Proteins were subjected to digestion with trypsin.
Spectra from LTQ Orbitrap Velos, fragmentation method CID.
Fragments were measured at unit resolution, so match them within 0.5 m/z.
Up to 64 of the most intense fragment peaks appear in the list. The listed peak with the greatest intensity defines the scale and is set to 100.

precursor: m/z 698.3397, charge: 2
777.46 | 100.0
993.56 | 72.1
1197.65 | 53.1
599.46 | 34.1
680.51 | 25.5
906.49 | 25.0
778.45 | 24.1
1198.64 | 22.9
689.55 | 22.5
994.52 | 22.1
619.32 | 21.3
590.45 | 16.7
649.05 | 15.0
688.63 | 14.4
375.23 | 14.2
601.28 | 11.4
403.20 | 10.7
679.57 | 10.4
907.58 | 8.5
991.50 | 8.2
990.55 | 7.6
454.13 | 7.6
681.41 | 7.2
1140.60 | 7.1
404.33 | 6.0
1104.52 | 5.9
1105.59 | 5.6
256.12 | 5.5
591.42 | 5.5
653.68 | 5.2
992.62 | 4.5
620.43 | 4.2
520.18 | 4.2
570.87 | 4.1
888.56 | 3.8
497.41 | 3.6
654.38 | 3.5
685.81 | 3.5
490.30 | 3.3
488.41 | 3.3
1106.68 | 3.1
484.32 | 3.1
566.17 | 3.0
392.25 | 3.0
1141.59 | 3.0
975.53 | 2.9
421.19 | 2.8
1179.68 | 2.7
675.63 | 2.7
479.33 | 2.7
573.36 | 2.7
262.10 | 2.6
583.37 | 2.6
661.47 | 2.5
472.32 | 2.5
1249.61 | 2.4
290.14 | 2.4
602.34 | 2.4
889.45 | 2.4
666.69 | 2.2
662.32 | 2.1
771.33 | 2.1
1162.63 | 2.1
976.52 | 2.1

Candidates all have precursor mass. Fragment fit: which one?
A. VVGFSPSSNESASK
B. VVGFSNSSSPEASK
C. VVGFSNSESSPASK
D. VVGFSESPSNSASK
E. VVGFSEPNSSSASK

The answer is E. Counting the matched b and y ions gives 15 for A, 15 for B, 16 for C, 17 for D and 20 for E.

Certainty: very strong
Peaks accounted for:
| m/z | ion |
|---|---|
| 392.25 | y4 |
| 479.33 | y5 |
| 680.51 | y7 |
| 777.46 | y8 |
| 906.49 | y9 |
| 993.56 | y10 |
| 497.41 | y10++ |
| 1140.60 | y11 |
| 570.87 | y11++ |
| 1197.65 | y12 |
| 599.46 | y12++ |
| 649.05 | y13++ |
| 256.12 | b3 |
| 403.20 | b4 |
| 490.30 | b5 |
| 619.32 | b6 |
| 1162.63 | b12 |
| 1249.61 | b13 |
| 888.56 | y9-H2O |
| 975.53 | y10-H2O |
| 1179.68 | y12-H2O |
| 590.45 | y12-H2O++ |
| 472.32 | b5-H2O |
| 601.28 | b6-H2O |
| 375.23 | y4-NH3 or a4 |
| 689.55 | prec-H2O++ |
| 620.43 | b6 M+1 |
| 681.41 | y7 M+1 |
| 778.45 | y8 M+1 |
| 907.58 | y9 M+1 |
| 994.52 | y10 M+1 |
| 1141.59 | y11 M+1 |
| 1198.64 | y12 M+1 |